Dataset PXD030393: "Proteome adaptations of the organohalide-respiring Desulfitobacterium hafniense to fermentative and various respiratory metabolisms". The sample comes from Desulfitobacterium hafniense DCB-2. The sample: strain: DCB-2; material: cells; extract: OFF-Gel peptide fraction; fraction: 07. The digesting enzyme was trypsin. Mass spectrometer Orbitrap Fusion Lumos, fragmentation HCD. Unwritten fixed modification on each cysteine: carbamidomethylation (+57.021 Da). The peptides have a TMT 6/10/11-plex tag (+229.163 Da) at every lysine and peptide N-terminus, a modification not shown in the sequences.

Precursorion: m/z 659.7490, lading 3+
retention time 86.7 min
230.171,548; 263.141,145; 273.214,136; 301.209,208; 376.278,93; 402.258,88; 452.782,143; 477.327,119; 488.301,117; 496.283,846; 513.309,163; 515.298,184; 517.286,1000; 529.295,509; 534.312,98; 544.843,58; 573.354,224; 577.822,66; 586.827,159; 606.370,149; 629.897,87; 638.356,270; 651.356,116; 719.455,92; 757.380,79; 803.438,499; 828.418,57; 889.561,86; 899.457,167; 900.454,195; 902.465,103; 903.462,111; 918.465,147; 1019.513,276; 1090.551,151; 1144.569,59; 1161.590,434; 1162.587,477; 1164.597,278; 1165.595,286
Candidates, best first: {"SKTEALGLIETK": "good"}
Modified residues: only the fixed ones
Chemical formula: C80[13C]12H160N17[15N]3O26
Mass error: +6.3 ppm
Bonds covered: 8 of 11
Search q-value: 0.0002
Protein: Microcompartments protein (Dhaf_4890, B8G0E8)
Taxon: Desulfitobacterium hafniense
Marked peaks: 230.17 (cleaved tag) | 376.28 (y1) | 452.78 (b4^2) | 477.33 (y2) | 488.30 (b5^2) | 544.84 (b6^2) | 573.35 (b7^2) | 606.37 (y3) | 629.90 (b8^2) | 719.46 (y4) | 889.56 (y6)